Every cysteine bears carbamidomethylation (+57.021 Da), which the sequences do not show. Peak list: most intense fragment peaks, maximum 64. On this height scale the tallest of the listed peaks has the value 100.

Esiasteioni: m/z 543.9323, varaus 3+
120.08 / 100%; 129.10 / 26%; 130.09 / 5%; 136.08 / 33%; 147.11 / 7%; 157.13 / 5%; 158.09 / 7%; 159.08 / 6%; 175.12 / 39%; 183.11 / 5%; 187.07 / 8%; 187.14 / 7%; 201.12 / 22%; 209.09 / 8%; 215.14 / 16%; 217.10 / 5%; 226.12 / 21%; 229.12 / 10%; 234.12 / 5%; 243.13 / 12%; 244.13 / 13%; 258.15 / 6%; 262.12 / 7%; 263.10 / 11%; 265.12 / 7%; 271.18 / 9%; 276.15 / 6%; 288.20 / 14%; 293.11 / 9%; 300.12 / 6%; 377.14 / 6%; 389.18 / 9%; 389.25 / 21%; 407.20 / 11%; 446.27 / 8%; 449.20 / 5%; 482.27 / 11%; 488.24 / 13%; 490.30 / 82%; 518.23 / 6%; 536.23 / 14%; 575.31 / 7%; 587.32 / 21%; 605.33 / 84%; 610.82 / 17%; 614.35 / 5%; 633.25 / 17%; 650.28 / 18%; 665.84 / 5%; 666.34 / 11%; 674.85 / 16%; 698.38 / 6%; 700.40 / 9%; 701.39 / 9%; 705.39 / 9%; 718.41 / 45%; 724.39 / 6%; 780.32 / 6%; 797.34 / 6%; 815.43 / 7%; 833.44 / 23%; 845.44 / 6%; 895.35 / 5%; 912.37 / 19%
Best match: DKYENFDLDTTLR
Certainty: very high
Other possibilities: none
Modifications: none | Elemental formula: C71H108N18O26 | Monoisotopic mass: 1628.7682 Da | Precursor mass error: +4.2 ppm | Intensity explained: 74% | Measured neutral mass: 1628.775 Da
Peaks accounted for:
120.08 / 100% (F immonium); 129.10 / 26% (none); 130.09 / 5% (none); 136.08 / 33% (Y immonium); 147.11 / 7% (none); 157.13 / 5% (none); 158.09 / 7% (y1-NH3); 159.08 / 6% (none); 175.12 / 39% (y1); 183.11 / 5% (none); 187.07 / 8% (none); 187.14 / 7% (int TL-CO); 201.12 / 22% (int DL-CO); 209.09 / 8% (none); 215.14 / 16% (int TL); 217.10 / 5% (none); 226.12 / 21% (b2-H2O); 229.12 / 10% (int DL); 234.12 / 5% (int NF-CO); 243.13 / 12% (none); 244.13 / 13% (b2); 258.15 / 6% (none); 262.12 / 7% (int NF); 263.10 / 11% (int FD); 265.12 / 7% (int YE-CO); 271.18 / 9% (y2-NH3); 276.15 / 6% (none); 288.20 / 14% (y2); 293.11 / 9% (int YE); 300.12 / 6% (none); 377.14 / 6% (none); 389.18 / 9% (b3-H2O); 389.25 / 21% (y3); 407.20 / 11% (none); 446.27 / 8% (none); 449.20 / 5% (none); 482.27 / 11% (none); 488.24 / 13% (none); 490.30 / 82% (y4); 518.23 / 6% (b4-H2O); 536.23 / 14% (b4); 575.31 / 7% (none); 587.32 / 21% (y5-H2O); 605.33 / 84% (y5); 610.82 / 17% (none); 614.35 / 5% (none); 633.25 / 17% (b5-NH3); 650.28 / 18% (b5); 665.84 / 5% (none); 666.34 / 11% (none); 674.85 / 16% (none); 698.38 / 6% (none); 700.40 / 9% (y6-H2O); 701.39 / 9% (none); 705.39 / 9% (none); 718.41 / 45% (y6); 724.39 / 6% (none); 780.32 / 6% (b6-NH3); 797.34 / 6% (b6); 815.43 / 7% (y7-H2O); 833.44 / 23% (y7); 845.44 / 6% (none); 895.35 / 5% (b7-NH3); 912.37 / 19% (b7)

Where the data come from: Cleaved with trypsin. Which fragmentation method? HCD.